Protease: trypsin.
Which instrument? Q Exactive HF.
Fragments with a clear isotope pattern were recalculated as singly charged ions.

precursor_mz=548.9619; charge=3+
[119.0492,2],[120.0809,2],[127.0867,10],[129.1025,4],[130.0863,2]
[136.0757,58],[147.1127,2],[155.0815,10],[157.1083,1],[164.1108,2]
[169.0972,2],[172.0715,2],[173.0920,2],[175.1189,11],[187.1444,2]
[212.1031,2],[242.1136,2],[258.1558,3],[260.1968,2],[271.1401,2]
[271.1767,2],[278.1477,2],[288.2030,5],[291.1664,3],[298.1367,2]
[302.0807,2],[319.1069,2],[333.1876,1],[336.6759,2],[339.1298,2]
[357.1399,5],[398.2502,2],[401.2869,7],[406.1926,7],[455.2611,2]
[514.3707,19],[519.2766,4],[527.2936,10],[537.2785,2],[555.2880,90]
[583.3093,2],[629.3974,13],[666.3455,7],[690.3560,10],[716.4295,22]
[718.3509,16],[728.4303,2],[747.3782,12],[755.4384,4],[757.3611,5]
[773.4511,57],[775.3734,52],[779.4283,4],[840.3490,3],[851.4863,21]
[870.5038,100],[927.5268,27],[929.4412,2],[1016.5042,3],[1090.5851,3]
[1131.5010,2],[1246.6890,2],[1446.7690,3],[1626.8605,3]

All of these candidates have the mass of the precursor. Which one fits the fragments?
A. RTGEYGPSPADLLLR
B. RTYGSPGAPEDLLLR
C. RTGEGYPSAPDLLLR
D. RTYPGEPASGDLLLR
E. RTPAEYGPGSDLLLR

Which one? E, RTPAEYGPGSDLLLR. Matching the b and y ions to the spectrum gives 7 for A, 7 for B, 7 for C, 8 for D and 17 for E.

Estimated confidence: 99%
Peak annotations:
- 870.5038: y_8
- 555.2880: b_5
- 136.0757: immonium Y
- 773.4511: y_7
- 775.3734: b_7
- 927.5268: y_9
- 716.4295: y_6
- 514.3707: y_4
- 718.3509: b_6
- 629.3974: y_5
- 747.3782: a_7
- 175.1189: y_1
- 527.2936: a_5
- 690.3560: a_6
- 155.0815: int(GP)
- 127.0867: int(GP-CO)
- 401.2869: y_3
- 357.1399: int(PGSD)
- 757.3611: b_7-H2O
- 288.2030: y_2
- 755.4384: y_7-H2O
- 1090.5851: y_10
- 258.1558: b_2
- 298.1367: int(PAE)
- 278.1477: b_5++
- 242.1136: int(PGS)
- 212.1031: int(GPG)
- 929.4412: b_9
- 455.2611: y_9-H2O++
- 537.2785: b_5-H2O
- 271.1767: y_2-NH3
- 169.0972: int(PA)
- 583.3093: int(PGSDLL)
- 1131.5010: b_11
- 157.1083: y_1-H2O